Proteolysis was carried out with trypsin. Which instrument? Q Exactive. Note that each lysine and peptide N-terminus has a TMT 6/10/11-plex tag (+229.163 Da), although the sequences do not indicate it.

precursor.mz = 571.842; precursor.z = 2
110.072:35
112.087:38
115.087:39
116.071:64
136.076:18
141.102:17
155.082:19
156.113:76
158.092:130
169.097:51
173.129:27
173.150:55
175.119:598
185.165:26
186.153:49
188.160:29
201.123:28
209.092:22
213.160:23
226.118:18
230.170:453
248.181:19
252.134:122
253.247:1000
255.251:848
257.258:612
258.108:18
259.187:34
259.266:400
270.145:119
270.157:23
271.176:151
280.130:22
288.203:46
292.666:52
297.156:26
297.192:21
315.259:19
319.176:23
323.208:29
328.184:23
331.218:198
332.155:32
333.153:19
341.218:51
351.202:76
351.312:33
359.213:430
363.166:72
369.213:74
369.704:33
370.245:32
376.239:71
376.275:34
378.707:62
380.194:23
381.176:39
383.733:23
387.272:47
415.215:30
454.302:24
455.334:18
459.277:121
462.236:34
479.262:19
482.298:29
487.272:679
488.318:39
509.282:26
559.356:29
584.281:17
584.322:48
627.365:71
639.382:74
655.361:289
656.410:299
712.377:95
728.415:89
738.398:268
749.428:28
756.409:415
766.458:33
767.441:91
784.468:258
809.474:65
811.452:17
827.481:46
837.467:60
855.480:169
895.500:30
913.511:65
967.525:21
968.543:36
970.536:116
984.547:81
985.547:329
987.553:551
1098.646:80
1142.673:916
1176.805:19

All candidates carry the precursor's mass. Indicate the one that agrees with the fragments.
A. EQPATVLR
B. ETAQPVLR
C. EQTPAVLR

A fits best. Matched b and y ions: 13 for A, 8 for B and 10 for C.

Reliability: secure
Ion assignments: 112.087 (R-NH3 immonium) | 158.092 (y1-NH3) | 175.119 (y1) | 230.170 (tag ion) | 252.134 (internal PAT-H2O) | 270.145 (internal PAT) | 271.176 (y2-NH3) | 288.203 (y2) | 297.156 (internal QPA) | 331.218 (a1) | 359.213 (b1) | 369.213 (internal PATV) | 370.245 (y3-NH3) | 383.733 (y7-H2O++) | 387.272 (y3) | 459.277 (a2) | 482.298 (internal PATVL) | 487.272 (b2) | 488.318 (y4) | 559.356 (y5) | 584.322 (b3) | 627.365 (a4) | 639.382 (y6-NH3) | 655.361 (b4) | 656.410 (y6) | 728.415 (a5) | 738.398 (b5-H2O) | 756.409 (b5) | 766.458 (y7-H2O) | 767.441 (y7-NH3) | 784.468 (y7) | 827.481 (a6) | 837.467 (b6-H2O) | 855.480 (b6) | 1142.673 (prec)